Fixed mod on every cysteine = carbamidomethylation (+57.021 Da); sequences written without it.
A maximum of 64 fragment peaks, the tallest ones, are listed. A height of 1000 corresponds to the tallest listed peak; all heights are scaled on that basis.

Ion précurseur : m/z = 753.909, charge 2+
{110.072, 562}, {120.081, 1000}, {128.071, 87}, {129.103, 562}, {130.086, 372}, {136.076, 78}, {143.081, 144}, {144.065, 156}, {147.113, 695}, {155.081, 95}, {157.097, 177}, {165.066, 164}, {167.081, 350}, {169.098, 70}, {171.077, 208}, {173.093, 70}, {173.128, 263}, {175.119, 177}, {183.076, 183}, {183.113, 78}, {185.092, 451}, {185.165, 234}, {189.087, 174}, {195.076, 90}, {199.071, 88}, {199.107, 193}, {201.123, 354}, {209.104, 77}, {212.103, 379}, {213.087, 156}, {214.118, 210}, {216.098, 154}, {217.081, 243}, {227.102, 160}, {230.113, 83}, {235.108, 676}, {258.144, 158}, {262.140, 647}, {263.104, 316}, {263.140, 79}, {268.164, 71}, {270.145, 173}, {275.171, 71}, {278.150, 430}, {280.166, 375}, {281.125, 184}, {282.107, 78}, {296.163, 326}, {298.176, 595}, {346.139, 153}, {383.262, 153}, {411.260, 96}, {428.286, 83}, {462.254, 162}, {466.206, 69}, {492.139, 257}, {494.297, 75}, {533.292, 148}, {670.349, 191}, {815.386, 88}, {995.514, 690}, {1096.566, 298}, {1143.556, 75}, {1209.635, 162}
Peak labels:
m/z 147.113: y1
m/z 262.140: y2
m/z 462.254: y4
m/z 533.292: y5
m/z 670.349: y6
m/z 995.514: y9
m/z 1096.566: y10
m/z 1209.635: y11
m/z 185.092: b2
m/z 298.176: b3
m/z 411.260: b4
m/z 129.103: y1-H2O
m/z 130.086: y1-NH3
m/z 167.081: b2-H2O
m/z 280.166: b3-H2O
m/z 494.297: b5-H2O
m/z 157.097: a2
m/z 383.262: a4
m/z 110.072: Imm-H
First choice: PSLLTPEVHASLDK 99%
Elemental formula: C67H111N17O22; Matched intensity: 44%; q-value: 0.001; Measured neutral mass: 1505.803 Da; Cleavage: one end was not made by the enzyme; Order not fixed by the main ion series: P1-S2, P6-V8, S11-L12

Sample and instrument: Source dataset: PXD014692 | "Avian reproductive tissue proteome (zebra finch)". The sample is from Taeniopygia guttata. Recorded for this sample: run type: fraction series; extract: RIPA buffer protein extract, SDS-PAGE in-gel tryptic digest. Proteolytic enzyme: trypsin. Data were collected with HCD fragmentation on Q Exactive.